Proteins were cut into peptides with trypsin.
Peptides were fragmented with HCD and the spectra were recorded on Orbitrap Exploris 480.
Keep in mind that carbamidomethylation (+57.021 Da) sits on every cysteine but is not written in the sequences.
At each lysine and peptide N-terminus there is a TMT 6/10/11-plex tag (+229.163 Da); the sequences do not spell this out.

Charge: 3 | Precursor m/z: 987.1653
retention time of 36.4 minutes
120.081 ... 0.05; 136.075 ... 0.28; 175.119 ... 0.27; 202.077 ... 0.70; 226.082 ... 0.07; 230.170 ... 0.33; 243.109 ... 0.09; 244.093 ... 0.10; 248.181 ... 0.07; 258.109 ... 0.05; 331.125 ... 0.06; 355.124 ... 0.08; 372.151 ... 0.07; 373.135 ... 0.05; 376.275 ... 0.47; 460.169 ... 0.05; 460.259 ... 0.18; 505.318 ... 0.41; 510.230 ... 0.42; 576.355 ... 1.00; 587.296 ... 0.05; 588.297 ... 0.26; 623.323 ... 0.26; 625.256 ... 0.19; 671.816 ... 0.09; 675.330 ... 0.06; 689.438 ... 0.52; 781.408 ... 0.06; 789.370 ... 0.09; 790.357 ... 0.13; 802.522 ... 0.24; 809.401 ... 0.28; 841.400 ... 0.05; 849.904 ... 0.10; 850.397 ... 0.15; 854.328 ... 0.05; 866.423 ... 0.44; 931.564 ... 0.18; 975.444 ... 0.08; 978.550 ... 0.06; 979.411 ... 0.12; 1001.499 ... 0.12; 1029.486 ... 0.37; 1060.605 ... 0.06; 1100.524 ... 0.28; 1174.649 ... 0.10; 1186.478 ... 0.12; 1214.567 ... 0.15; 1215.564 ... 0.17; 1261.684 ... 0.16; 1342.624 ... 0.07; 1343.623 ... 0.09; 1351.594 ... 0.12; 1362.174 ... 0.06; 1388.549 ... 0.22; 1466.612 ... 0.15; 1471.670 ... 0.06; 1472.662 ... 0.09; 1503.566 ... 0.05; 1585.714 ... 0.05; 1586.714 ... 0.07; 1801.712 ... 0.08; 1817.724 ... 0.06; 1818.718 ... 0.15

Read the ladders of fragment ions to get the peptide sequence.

With a charge of 3+, the precursor at m/z 987.1653 amounts to 2958.474 Da as a neutral molecule.

y series (read from the C-terminus; start 19.018, water plus a proton):
y1 376.275: +357.257 = K(+229.16)
y2 505.318: +129.043 = E
y3 576.355: +71.037 = A
y4 689.438: +113.083 = L/I
y5 802.522: +113.084 = L/I
y6 931.564: +129.042 = E
y7 1060.605: +129.041 = E
y8 1174.649: +114.044 = N
y9 1261.684: +87.035 = S
Interval from the last y ion to the full peptide (MH+): 1697.80 = residues left unassigned

The b series is read from the N-terminus and starts from a proton (1.007):
b2 460.259: +459.252 = tentatively E + T, after taking off the terminal +229.16, order unknown
b3 623.323: +163.064 = Y
b4 809.401: +186.078 = W
b5 866.423: +57.022 = G
b6 1029.486: +163.063 = Y
b7 1100.524: +71.038 = A
b8 1214.567: +114.043 = N
b9 1342.624: +128.057 = Q
b10 1471.670: +129.046 = E
b11 1585.714: +114.044 = N

Across the two ladders, b 1585.714 to the complement of y 1261.684: 113.09 = L/I

What the steps support is <gap 459.252>YWGYANQENLSNEELLAEK; they leave the rest open. L stands for leucine or isoleucine, which have the same mass.

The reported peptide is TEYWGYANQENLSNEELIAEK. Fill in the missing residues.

459.252: [TMT6plex]-TE, 459.253 by calculation
Total: 2958.465 Da calculated, 2958.474 Da from the precursor.

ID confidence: high, 99%
Marked peaks: y1 at 376.275; y2 at 505.318; y3 at 576.355; y4 at 689.438; y5 at 802.522; y6 at 931.564; y7 at 1060.605; y8 at 1174.649; y9 at 1261.684; b2 at 460.259; b3 at 623.323; b4 at 809.401; b5 at 866.423; b6 at 1029.486; b7 at 1100.524; b8 at 1214.567; b9 at 1342.624; b10 at 1471.670; b11 at 1585.714; a4 at 781.408; internal EN-H2O at 226.082; internal NQ at 243.109; internal EN at 244.093; internal QE at 258.109; internal SNE at 331.125; internal NEE-H2O at 355.124; internal NQE at 372.151; internal NEE at 373.135; internal SNEE at 460.169; Imm-Y at 136.075; intact tag at 230.170; b8 13C at 1215.564; b9 13C at 1343.623; b10 13C at 1472.662; b11 13C at 1586.714